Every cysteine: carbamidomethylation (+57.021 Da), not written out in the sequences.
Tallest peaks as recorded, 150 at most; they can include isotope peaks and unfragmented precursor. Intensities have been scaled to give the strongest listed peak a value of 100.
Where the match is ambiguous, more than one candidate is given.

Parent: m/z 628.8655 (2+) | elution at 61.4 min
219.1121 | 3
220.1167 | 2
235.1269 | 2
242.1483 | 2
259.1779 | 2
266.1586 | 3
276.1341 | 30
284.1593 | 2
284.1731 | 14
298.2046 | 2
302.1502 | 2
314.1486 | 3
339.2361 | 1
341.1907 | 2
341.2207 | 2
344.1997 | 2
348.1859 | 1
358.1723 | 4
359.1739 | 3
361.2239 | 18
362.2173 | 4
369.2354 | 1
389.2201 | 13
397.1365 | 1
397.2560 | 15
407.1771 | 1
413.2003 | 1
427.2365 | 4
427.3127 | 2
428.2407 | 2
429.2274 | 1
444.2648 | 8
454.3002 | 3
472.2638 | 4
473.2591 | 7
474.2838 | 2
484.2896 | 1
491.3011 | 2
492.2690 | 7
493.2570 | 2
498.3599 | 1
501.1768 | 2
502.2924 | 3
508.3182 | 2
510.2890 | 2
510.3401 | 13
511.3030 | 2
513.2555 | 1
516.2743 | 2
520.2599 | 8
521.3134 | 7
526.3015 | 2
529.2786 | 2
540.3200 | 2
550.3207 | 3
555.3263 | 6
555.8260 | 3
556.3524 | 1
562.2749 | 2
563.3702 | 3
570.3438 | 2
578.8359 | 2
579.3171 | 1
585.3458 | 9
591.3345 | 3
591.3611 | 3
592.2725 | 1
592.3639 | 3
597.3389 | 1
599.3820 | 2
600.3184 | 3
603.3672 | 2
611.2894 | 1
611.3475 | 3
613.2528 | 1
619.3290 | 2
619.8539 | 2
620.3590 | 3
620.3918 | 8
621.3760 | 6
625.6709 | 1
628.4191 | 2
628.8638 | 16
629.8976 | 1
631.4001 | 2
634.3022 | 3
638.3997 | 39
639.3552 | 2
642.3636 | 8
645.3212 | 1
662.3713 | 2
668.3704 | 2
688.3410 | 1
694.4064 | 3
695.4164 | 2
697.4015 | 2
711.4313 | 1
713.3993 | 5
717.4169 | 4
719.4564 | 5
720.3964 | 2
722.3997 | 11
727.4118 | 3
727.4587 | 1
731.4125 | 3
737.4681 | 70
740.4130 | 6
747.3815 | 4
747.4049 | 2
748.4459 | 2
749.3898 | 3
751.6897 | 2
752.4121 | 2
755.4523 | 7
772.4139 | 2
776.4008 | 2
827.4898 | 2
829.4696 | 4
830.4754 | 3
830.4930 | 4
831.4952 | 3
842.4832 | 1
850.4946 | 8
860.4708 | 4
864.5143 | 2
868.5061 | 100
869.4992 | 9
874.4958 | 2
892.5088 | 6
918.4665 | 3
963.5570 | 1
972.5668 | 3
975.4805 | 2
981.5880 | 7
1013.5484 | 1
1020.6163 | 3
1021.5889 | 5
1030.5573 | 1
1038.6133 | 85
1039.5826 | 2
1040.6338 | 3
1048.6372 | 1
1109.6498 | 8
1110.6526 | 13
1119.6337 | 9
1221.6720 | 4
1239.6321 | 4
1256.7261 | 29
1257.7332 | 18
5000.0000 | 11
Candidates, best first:
1. FAGLMVQLLHK, 0.99
Modified residues: none | Elemental formula: C59H97N15O13S | Calculated mass: 1255.7111 Da | Error: +4.3 ppm | Matched intensity: 60% | Backbone bonds with an ion: 9 of 10 | Measured neutral mass: 1255.716 Da
Fragment matches:
ion	m/z
y2	284.1731
y3	397.2560
y4	510.3401
y5	638.3997
y6	737.4681
y6^2	369.2354
y7	868.5061
y8	981.5880
y8^2	491.3011
y9	1038.6133
y10	1109.6498
y10^2	555.3263
b2	219.1121
b3	276.1341
b4	389.2201
b5	520.2599
b6	619.3290
b7	747.3815
b8	860.4708
y5-17	621.3760
y9-17	1021.5889
y9-17^2	511.3030
a4	361.2239
a6	591.3345
prec-18^2	619.8539
prec^2	628.8638
prec	1256.7261
QL internal	242.1483
VQL internal	341.2207
LMV internal	344.1997
MVQ internal	359.1739
VQLL internal	454.3002
y10^2 M+1	555.8260
prec-18^2 M+1	620.3590
prec M+1	1257.7332

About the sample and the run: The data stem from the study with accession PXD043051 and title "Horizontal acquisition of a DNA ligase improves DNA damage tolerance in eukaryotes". Sample: Adineta vaga. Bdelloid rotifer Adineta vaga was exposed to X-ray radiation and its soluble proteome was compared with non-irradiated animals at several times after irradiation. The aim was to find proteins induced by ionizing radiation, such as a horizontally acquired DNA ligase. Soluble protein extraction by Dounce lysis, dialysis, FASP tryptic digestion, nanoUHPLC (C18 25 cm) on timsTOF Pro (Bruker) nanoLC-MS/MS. The sample: material: whole animal soluble protein extract. Protein digestion was performed with trypsin. Instrument: timsTOF Pro.